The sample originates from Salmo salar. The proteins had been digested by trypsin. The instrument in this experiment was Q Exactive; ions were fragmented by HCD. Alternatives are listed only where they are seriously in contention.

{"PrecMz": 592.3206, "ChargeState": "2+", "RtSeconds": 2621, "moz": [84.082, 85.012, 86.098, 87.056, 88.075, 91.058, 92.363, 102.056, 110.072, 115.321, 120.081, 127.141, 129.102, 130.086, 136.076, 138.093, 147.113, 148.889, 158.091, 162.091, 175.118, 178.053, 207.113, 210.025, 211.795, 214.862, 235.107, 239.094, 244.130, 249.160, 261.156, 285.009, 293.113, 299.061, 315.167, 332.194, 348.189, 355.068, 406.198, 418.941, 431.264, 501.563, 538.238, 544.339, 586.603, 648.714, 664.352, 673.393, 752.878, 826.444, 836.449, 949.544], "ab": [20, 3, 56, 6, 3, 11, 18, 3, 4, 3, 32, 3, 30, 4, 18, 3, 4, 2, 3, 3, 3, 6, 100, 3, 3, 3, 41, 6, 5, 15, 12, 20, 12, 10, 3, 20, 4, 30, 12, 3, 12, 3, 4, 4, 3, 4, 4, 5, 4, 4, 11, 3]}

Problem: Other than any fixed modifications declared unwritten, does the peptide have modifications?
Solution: The answer is no.

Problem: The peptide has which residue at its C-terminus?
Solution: Lysine (K).

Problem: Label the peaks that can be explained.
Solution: 147.113: y1 +K; 261.156: y2 +N; 332.194: y3 +A; 431.264: y4 +V; 544.339: y5 +I; 673.393: y6 +E; 836.449: y7 +Y; 949.544: y8 +L; 235.107: b2 +SF; 348.189: b3 +L; 129.102: y1-H2O; 130.086: y1-NH3; 244.130: y2-NH3; 315.167: y3-NH3; 207.113: a2; 293.113: int(YE); 406.198: int(LYE); 84.082: immonium K-NH3; 86.098: immonium L/I; 87.056: immonium N; 102.056: immonium E; 120.081: immonium F; 136.076: immonium Y

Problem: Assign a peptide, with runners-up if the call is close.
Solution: SFLYEIVANK
Match confidence: secure

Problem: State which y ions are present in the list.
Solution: y1, y2, y3, y4, y5, y6, y7 and y8.

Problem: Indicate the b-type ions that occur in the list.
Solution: b2 and b3.

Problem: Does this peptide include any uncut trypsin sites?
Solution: Zero missed sites.